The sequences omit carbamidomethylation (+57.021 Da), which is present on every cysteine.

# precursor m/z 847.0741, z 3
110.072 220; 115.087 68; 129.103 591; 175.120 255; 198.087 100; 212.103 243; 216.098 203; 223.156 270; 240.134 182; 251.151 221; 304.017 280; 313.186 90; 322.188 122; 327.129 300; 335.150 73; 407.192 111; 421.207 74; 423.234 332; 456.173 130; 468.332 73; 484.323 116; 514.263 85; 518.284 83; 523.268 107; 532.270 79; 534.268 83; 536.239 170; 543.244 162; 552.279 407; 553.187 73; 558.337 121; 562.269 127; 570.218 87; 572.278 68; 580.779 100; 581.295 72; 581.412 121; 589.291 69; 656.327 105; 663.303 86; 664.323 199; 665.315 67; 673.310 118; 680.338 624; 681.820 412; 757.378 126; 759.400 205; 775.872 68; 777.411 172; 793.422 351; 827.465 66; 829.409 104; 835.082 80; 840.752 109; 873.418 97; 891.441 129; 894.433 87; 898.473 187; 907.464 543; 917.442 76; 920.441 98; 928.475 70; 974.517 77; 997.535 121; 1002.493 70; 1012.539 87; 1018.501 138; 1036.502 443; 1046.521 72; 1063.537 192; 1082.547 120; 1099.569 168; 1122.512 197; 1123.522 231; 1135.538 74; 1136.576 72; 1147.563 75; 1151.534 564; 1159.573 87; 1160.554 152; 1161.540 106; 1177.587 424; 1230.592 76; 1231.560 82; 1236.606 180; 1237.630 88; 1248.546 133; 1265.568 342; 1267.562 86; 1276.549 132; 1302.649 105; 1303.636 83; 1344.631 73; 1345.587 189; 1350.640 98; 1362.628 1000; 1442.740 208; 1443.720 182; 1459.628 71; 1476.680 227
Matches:
- KEYDKINTANPNDENLQETFR | 99%
Calculated monoisotopic mass: 2538.1987 Da
Mass error: +0.7 ppm
Matched intensity: 60%
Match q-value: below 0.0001
Assignments: {"y1": 175.120, "int(NT-H2O)": 198.087, "int(NP)": 212.103, "int(NT)": 216.098, "b2-H2O": 240.134, "y2": 322.188, "int(PND)": 327.129, "int(YDK)": 407.192, "b3": 421.207, "y3": 423.234, "int(PNDE)": 456.173, "b9-H2O++": 523.268, "b9++": 532.270, "y4-H2O": 534.268, "b4": 536.239, "y4": 552.279, "int(PNDEN)": 570.218, "b10-NH3++": 580.779, "b10++": 589.291, "y5-NH3": 663.303, "b5": 664.323, "y11-NH3++": 673.310, "y5": 680.338, "y11++": 681.820, "b6-H2O": 759.400, "b6": 777.411, "y6": 793.422, "b7": 891.441, "y7": 907.464, "y17++": 1002.493, "y8-H2O": 1018.501, "y8": 1036.502, "b9-NH3": 1046.521, "b9": 1063.537, "y9": 1151.534, "b10-H2O": 1159.573, "b10-NH3": 1160.554, "b10": 1177.587, "y10-NH3": 1248.546, "y10": 1265.568, "y11-H2O": 1344.631, "y11-NH3": 1345.587, "y11": 1362.628, "y12-NH3": 1459.628, "y12": 1476.680}

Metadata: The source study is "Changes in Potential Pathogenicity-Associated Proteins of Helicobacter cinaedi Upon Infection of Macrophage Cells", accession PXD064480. The sample comes from Helicobacter cinaedi CCUG 18818 = ATCC BAA-847. Conditions of this sample: strain: ATCC BAA-847. Proteolysis: trypsin. Mass spectrometer used: Q Exactive HF.